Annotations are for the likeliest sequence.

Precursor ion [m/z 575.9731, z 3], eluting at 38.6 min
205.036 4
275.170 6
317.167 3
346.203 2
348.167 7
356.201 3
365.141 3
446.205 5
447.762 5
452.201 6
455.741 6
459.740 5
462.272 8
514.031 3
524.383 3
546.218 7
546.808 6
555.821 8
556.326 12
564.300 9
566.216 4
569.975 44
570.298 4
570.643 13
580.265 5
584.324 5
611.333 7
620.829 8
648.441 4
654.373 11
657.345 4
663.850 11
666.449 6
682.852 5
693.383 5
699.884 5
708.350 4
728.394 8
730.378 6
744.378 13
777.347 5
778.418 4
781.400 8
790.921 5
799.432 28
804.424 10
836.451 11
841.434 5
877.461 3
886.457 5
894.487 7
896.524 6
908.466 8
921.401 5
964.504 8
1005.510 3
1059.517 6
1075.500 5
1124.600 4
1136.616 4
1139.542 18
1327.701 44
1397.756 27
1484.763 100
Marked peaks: 275.17 (y3); 346.20 (y4); 744.38 (y8); 555.82 (y11++); 663.85 (y13++); 1397.76 (y14); 1484.76 (y15); 799.43 (y16++); 546.81 (y11-H2O++); 611.33 (y12-H2O++); 790.92 (y16-NH3++); 964.50 (b9-H2O); 781.40 (b16-H2O++); 569.98 (prec-H2O+++); 570.30 (prec-NH3+++)
Peptide: QLSASEPLRVPSDAAGK (0.99)
Modified residues: none
Precursor mass error: -4.8 ppm
Intensity explained: 45%
Bonds covered: 8 of 16
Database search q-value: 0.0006
Stretches of unproven order: S5-E6, P7-R9, V10-D13, A15-K17

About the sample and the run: Proteolytic enzyme: trypsin. The peptides were measured on timsTOF Pro.